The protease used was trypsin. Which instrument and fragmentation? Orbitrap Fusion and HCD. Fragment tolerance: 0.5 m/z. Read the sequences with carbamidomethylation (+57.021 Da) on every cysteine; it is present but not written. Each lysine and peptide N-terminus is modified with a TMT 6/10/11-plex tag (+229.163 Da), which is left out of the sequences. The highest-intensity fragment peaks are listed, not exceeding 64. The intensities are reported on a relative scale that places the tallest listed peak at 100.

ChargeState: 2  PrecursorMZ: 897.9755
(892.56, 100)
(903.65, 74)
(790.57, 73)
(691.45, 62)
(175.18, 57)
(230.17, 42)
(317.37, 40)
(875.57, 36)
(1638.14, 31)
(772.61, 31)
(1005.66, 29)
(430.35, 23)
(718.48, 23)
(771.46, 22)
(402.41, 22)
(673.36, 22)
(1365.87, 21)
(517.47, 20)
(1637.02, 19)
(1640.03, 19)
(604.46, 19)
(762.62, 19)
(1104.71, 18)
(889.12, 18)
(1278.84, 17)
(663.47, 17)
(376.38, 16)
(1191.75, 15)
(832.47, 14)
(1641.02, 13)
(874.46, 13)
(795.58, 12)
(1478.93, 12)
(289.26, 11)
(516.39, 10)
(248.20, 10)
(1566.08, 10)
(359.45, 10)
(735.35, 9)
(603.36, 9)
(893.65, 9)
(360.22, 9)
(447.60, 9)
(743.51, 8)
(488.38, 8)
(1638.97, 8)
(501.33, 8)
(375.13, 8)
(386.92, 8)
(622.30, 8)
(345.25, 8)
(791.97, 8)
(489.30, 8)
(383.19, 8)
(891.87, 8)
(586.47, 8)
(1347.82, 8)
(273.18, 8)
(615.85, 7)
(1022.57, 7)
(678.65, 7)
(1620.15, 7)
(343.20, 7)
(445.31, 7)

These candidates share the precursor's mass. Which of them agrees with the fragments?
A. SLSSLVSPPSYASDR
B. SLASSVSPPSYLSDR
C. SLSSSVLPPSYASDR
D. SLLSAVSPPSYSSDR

SLSSSVLPPSYASDR, choice C. How many b and y ions does each candidate match? 13 for A, 7 for B, 17 for C and 5 for D.

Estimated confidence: 99%
Fragment ions: 175.18 y1, 795.58 y7, 892.56 y8, 1005.66 y9, 1104.71 y10, 1191.75 y11, 1278.84 y12, 1365.87 y13, 1478.93 y14, 317.37 b1, 517.47 b3, 604.46 b4, 691.45 b5, 790.57 b6, 903.65 b7, 273.18 y2-17, 874.46 y8-18, 586.47 b4-18, 673.36 b5-18, 772.61 b6-18, 289.26 a1, 402.41 a2, 663.47 a5, 762.62 a6, 430.35 b2 or y4-18, 889.12 p-18^2, 893.65 y8 13C